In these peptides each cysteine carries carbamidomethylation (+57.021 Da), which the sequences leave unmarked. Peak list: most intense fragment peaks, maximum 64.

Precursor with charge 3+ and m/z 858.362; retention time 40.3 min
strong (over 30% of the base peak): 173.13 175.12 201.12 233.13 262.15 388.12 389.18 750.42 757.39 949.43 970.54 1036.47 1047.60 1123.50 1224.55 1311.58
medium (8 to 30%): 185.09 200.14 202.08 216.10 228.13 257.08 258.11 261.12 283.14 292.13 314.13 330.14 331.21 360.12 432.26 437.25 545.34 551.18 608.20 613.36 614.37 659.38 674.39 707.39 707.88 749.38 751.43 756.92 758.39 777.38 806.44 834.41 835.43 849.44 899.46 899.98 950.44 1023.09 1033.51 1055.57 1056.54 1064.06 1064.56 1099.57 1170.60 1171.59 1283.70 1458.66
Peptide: EQMYGAGGGTYFSTSSDCEITGVR (90%)
PTMs: only the fixed ones
Observed mass: 2572.064 Da
Cleavage: one end was not made by the enzyme
Residues whose order the peaks leave open: E1-Q2, M3-Y11, S16-D17, C18-E19, G22-V23
Peak annotations:
  1311.58 y12+
  175.12 y1+
  1123.50 y10+
  1036.47 y9+
  1224.55 y11+
  834.41 y7+
  1458.66 y13+
  432.26 y4+
  292.13 YGA internal
  216.10 GGT internal
  331.21 y3+
  545.34 y5+
  258.11 b2+

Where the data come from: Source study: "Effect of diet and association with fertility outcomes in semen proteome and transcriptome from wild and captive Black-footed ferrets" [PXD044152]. Material from Mustela nigripes was analysed. Recorded for this sample: material: semen (pooled by diet group); method: C18 nanoLC 60 min, Orbitrap Exploris 480, data-dependent acquisition. Digest: trypsin.